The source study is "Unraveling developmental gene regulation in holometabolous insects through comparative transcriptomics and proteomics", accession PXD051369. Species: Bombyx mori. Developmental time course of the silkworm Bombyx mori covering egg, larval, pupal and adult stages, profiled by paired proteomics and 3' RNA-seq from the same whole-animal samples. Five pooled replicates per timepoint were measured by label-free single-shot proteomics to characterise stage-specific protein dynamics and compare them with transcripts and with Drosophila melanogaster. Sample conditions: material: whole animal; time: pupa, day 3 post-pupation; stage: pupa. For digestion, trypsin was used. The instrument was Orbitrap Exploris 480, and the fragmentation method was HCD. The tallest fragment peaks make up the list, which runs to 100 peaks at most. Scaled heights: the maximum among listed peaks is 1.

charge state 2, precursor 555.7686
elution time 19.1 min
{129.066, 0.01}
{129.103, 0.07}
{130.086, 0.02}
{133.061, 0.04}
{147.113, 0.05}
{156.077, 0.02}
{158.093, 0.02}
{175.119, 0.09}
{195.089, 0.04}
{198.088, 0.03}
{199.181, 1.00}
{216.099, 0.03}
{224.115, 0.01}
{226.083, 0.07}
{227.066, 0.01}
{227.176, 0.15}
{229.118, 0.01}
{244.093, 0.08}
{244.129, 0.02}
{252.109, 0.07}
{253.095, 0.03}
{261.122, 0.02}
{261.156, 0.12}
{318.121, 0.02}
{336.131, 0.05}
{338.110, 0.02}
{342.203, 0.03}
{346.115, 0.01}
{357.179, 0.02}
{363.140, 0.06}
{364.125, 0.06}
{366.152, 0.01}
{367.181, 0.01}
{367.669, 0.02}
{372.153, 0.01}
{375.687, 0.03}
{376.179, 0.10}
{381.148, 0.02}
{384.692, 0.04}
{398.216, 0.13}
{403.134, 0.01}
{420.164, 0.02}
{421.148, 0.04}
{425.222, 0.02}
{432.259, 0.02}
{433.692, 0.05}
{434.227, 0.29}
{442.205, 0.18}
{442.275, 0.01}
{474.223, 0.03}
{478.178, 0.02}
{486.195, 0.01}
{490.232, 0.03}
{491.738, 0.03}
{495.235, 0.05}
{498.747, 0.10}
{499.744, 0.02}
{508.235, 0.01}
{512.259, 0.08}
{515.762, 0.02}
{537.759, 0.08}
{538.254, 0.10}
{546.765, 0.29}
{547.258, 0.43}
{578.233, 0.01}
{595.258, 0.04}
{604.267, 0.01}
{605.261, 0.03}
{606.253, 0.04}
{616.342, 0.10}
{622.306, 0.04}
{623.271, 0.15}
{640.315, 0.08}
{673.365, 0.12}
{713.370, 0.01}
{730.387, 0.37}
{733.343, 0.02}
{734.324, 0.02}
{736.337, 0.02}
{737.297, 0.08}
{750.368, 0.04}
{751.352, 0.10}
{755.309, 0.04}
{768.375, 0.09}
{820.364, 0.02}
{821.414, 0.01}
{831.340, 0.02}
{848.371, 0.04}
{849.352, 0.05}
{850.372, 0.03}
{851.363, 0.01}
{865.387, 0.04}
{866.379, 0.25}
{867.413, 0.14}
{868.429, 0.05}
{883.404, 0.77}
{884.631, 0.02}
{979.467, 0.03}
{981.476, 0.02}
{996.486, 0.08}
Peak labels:
ion	m/z
y1 +R	175.12
y4 +SAV	432.26
y6 +PS	616.34
y7 +G	673.37
y8 +G	730.39
y9^2+ +H	434.23
y10^2+ +D	491.74
b2 +QD	244.09
b3 +H	381.15
y1-17	158.09
y8-17^2+	357.18
y9-18^2+	425.22
b2-18	226.08
b2-17	227.07
b3-18	363.14
b3-17	364.13
b4-18	420.16
b4-17	421.15
a2	216.10
precursor-18^2+	546.77
precursor-17^2+	547.26
HGG internal	252.11
Call: QDHGGPSSAVR - 99%
Formula: C44H71N17O17 | Calculated mass: 1109.5214 Da | Precursor error: +1.1 ppm | Share of listed intensity explained: 30% | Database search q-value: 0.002 | Measured neutral mass: 1109.523 Da
Probable second peptide in the scan: LIDQQNHNK, charge 2, m/z 555.29; its peaks: y1 147.11, b2 227.18, y2 261.16, b3 342.20, y3 398.22, y4 512.26, y5 640.32, y6 768.38, y7 883.40, y8 996.49